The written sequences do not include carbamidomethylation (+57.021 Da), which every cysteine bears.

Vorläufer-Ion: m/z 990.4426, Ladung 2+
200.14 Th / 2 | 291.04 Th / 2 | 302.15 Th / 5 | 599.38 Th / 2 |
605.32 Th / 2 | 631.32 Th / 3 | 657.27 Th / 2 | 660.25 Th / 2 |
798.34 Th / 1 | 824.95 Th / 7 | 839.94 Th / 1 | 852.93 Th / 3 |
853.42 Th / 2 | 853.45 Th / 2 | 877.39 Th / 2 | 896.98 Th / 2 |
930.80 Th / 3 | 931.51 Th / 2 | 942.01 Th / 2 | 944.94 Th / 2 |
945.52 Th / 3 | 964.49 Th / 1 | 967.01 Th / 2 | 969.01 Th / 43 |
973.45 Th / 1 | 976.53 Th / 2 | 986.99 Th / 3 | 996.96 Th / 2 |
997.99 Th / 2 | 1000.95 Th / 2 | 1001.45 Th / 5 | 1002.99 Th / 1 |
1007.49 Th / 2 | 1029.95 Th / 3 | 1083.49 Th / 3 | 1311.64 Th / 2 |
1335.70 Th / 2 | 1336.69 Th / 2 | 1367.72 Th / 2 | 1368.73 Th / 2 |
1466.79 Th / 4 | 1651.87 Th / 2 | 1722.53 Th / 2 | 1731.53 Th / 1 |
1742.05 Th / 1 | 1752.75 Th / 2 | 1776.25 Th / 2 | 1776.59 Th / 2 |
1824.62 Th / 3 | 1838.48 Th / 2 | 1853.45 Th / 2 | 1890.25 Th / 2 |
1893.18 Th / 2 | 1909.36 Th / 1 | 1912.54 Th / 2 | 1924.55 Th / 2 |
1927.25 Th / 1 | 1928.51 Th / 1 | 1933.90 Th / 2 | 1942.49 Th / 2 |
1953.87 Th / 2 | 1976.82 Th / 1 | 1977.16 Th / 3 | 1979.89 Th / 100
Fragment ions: 605.32 -> y5, 1083.49 -> y9, 1752.75 -> y14, 798.34 -> b6, 200.14 -> a2, 1979.89 -> precursor
Proposed peptide: NIYDYEVESDFSEIEK, 90%
Modified residues: none
Precursor error: +1.1 ppm
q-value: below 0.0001
Protein: Fe2+/Zn2+ uptake regulation protein, fur/PerR (CPM_0493, A0A1N5TBP0)
Position in protein: 96-111
Observed mass: 1978.871 Da
Order not fixed by the main ion series: N1-I2, Y3-E6, E8-F11, S12-K16

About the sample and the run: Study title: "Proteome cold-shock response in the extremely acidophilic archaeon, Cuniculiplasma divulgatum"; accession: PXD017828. This one is from Cuniculiplasma divulgatum. Sample details: strain: S5 (JCM 30642T); material: cells; medium: modified DSMZ medium 88. Peptides were generated by digestion with trypsin.